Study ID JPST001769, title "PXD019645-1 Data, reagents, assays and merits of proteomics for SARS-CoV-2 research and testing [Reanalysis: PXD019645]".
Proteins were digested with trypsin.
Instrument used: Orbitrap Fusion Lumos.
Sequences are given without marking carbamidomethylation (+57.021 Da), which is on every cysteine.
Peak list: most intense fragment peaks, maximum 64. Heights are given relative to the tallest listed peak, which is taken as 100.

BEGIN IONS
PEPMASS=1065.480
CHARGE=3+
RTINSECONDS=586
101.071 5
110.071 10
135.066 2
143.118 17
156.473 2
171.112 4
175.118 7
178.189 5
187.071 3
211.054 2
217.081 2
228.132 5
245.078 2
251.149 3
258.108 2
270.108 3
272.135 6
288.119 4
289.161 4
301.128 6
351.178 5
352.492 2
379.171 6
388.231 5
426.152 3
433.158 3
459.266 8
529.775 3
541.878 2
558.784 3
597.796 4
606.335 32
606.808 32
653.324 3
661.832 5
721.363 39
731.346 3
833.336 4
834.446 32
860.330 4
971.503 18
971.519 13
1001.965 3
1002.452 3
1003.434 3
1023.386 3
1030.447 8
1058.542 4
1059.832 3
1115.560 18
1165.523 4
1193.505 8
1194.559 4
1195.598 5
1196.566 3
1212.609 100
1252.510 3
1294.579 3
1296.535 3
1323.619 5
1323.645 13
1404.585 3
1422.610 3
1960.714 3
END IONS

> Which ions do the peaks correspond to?
y1 175.118, y2 289.161, y3 388.231, y4 459.266, y5 606.335, y6 721.363, y7 834.446, y8 971.503, y9 1058.542, y9++ 529.775, y10 1115.560, y11 1212.609, y11++ 606.808, b2 171.112, b3 228.132, b9 1030.447, b10 1193.505, b12 1422.610, y2-NH3 272.135, y11-H2O++ 597.796, y12-NH3 1323.645, y12-H2O++ 661.832, b12-H2O 1404.585, a2 143.118, int GE 187.071, int TD 217.081, int DE 245.078, int HI 251.149, int EQ 258.108, int GET-H2O 270.108, int GET 288.119, int HY 301.128, int PGSH 379.171, int CQH 426.152, int STDE 433.158, imm. Q 101.071, imm. H 110.071

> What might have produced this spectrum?
GIGETFCQHYTQSTDEQPGSHIDFAVNR, very strong